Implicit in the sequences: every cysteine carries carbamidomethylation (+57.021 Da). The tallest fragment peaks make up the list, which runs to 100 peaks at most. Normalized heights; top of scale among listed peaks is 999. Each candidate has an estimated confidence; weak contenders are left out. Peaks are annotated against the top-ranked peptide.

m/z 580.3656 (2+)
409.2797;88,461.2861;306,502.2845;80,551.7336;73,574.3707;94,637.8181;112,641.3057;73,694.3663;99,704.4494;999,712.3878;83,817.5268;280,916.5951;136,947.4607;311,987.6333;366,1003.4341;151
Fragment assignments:
  704.4494 y6+
  817.5268 y7+ +L
  916.5951 y8+ +V
  987.6333 y9+ +A
  461.2861 LPHI internal
Possible sequences:
  TAAVLPHILPK | 90%
Mods: none | Chemical formula: C55H94N14O13 | Monoisotopic mass: 1158.7125 Da | Precursor mass error: +3.6 ppm | Bond coverage: 4 of 10 | Residues the ladder does not order: T1-A2, P6-K11

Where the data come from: The sample was obtained from Arabidopsis thaliana. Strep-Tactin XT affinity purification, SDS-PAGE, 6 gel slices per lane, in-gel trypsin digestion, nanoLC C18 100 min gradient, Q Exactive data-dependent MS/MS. Experimental condition: material: rosette leaf, StrepTactin affinity eluate. The protein sample was treated with trypsin for digestion. The instrument was Q Exactive.